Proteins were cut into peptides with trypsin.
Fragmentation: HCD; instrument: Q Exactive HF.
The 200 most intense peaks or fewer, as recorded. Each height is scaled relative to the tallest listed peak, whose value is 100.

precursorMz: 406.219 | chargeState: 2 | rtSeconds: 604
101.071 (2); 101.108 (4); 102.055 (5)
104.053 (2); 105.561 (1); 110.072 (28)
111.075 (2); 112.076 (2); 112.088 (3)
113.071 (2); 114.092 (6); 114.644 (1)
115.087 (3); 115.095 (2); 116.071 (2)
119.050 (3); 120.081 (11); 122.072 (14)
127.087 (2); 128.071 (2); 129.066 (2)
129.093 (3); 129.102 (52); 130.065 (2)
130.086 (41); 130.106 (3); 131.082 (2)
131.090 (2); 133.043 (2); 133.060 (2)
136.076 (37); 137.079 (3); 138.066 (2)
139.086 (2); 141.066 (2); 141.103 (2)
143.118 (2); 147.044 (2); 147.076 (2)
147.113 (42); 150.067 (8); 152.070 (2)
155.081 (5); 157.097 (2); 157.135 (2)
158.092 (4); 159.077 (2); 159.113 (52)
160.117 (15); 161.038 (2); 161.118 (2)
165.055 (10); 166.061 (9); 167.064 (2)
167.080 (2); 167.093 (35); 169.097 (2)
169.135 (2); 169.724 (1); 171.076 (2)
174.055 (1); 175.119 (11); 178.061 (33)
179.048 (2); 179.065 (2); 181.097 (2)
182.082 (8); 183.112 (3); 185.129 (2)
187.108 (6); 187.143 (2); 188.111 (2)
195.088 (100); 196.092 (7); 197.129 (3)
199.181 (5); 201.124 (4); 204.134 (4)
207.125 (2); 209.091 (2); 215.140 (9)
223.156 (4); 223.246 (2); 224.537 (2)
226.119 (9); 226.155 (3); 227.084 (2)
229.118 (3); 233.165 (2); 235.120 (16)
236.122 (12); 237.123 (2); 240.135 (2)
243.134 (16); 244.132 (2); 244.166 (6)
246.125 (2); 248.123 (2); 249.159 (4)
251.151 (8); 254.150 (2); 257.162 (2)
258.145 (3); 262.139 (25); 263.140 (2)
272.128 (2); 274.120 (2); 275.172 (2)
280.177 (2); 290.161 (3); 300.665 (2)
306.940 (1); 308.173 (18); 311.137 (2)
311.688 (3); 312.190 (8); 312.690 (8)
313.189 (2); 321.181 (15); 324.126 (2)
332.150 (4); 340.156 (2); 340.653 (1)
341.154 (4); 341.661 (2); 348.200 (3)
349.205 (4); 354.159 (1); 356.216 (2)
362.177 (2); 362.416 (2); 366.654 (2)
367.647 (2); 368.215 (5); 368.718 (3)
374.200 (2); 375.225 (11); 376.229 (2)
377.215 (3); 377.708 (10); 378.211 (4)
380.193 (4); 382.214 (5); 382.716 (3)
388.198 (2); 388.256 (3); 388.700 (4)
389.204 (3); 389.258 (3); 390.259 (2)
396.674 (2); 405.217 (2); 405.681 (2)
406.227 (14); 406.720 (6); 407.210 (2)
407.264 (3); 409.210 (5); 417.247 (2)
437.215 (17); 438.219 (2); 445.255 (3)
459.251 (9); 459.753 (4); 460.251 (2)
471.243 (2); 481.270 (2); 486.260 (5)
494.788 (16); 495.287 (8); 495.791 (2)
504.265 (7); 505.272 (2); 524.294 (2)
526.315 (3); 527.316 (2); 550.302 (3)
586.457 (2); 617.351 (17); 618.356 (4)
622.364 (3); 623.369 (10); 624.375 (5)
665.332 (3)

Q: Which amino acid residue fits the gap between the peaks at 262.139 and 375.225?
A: gap=113.086; residue=leucine or isoleucine (L/I); residue mass=113.084

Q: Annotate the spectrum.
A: 147.113: y1 +K | 262.139: y2 +D | 375.225: y3 +I | 504.265: y4 +E | 617.351: y5 +I | 377.708: y6^2 +H | 195.088: b2 +GH | 308.173: b3 +I | 437.215: b4 +E | 550.302: b5 +I | 665.332: b6 +D | 129.102: y1-H2O | 130.086: y1-NH3 | 244.132: y2-H2O | 486.260: y4-H2O | 300.665: y5-NH3^2 | 290.161: b3-H2O | 167.093: a2 | 280.177: a3 | 356.216: internal IEI | 380.193: internal HIE | 471.243: internal IEID | 101.108: Imm-K | 102.055: Imm-E | 110.072: Imm-H | 111.075: Imm-H M+1 | 130.106: y1-H2O M+1 | 131.090: y1-NH3 M+1 | 196.092: b2 M+1 | 263.140: y2 M+1 | 376.229: y3 M+1 | 378.211: y6^2 M+1 | 438.219: b4 M+1 | 505.272: y4 M+1 | 618.356: y5 M+1

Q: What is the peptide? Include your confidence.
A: GHIEIDK [secure]

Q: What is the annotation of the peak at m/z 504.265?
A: It is y4 at m/z 504.265: the last 4 residues (EIDK), charge 1+.